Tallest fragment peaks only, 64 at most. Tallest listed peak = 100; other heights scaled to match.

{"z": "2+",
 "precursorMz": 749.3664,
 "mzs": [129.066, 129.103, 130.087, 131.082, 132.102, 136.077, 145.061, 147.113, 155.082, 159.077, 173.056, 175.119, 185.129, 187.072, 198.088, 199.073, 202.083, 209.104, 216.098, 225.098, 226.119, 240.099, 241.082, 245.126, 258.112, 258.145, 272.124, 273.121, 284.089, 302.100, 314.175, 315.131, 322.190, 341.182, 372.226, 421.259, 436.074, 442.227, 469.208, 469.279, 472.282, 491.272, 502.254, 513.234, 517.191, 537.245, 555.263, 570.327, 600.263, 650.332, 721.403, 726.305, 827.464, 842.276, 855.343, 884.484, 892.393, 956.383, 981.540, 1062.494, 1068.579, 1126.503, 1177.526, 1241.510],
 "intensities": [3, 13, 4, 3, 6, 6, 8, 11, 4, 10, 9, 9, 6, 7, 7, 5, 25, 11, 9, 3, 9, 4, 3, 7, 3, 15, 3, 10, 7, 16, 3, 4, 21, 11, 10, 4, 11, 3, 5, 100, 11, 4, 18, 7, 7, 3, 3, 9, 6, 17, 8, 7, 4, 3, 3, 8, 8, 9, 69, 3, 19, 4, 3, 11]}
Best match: DGEQSPGGSLTPPQK
Assignment confidence: confident, 99%
Could also be: none close
Mods: none
Error: +5.0 ppm
Matched intensity: 60%
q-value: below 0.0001
Observed mass: 1496.718 Da
Fragment ions:
ion	m/z
y4	469.279
y10	981.540
internal GGS	202.083
y11	1068.579
b3	302.100
y2-NH3	258.145
y1-H2O	129.103
y1	147.113
internal GE-CO	159.077
y3	372.226
y5	570.327
b2	173.056
internal PQ	226.119
internal QS	216.098
y9	884.484
a2	145.061
b3-H2O	284.089
internal GE	187.072
b5	517.191
internal QS-H2O	198.088
internal GEQ	315.131
y1-NH3	130.087
internal PG	155.082
y10++	491.272
b12	1126.503
y8	827.464

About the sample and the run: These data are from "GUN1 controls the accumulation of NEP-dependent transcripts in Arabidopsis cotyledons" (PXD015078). Sample origin: Arabidopsis thaliana. Experimental condition: strain: Col-0; genotype: wild type; material: seedlings (cotyledons); treatment: lincomycin; time: 6 days after sowing; extract: soluble protein fraction. Enzymatic digestion was performed using trypsin. Analysis was carried out on Q Exactive.